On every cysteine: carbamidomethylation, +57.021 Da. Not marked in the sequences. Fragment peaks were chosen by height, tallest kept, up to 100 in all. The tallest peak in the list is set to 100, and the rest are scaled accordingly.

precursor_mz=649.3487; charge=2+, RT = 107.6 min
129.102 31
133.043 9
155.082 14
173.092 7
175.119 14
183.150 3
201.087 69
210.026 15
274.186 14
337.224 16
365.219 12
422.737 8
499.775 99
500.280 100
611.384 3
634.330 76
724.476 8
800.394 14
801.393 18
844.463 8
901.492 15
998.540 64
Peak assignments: [(175.119, "y1 +R"), (634.330, "y5"), (844.463, "y7 +PL"), (422.737, "y7²⁺"), (901.492, "y8 +G"), (998.540, "y9 +P"), (499.775, "y9²⁺"), (201.087, "b2 +AE"), (173.092, "a2"), (155.082, "int. PG"), (365.219, "int. PGPL"), (500.280, "y9²⁺ 13C")]
Proposed peptides:
1. AEVPGPLPAYQR | firm
PTMs: none | Bond coverage: 6 of 11 | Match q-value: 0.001 | Protein's organism: Pseudomonas putida | Observed mass: 1296.683 Da | Residues whose order the peaks leave open: A1-E2, P6-L7, P8-Q11

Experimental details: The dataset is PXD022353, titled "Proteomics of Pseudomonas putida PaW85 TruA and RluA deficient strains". Taxon: Pseudomonas putida KT2440. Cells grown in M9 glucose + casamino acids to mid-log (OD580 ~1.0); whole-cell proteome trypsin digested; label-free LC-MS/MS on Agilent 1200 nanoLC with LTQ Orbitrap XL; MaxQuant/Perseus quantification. Recorded for this sample: strain: PaW85 (KT2440 isogenic); material: whole cells; genotype: truA deletion; medium: M9 glucose + casamino acids; time: mid-log phase. The protease here was trypsin. The spectra were recorded on LTQ Orbitrap XL.